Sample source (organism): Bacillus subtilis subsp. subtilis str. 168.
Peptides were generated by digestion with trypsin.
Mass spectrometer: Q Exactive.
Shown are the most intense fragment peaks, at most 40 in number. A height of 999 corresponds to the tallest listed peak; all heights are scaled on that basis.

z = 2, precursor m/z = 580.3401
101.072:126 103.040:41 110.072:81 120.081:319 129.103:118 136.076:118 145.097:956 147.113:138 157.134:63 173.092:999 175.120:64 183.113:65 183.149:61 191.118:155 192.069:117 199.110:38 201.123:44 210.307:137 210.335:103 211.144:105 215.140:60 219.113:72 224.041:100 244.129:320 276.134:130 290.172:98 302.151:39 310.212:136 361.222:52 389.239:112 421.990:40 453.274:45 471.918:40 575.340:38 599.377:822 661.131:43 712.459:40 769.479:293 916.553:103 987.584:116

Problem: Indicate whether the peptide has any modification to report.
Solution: Yes. Mods: methylation on E10.

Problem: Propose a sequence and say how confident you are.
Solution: TAAFGIPLVE[+14.0157]K, 0.90

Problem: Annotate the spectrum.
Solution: y1 at 147.113, y2 at 290.172, y3 at 389.239, y5 at 599.377, y6 at 712.459, y7 at 769.479, y8 at 916.553, y9 at 987.584, b2 at 173.092, b3 at 244.129, y1-H2O at 129.103, a2 at 145.097, internal-IP-CO at 183.149, internal-AF-CO at 191.118, internal-IP at 211.144, internal-AF at 219.113, internal-AFG at 276.134, internal-PLV at 310.212, internal-PLVE[+14.0157] at 453.274, imm. F at 120.081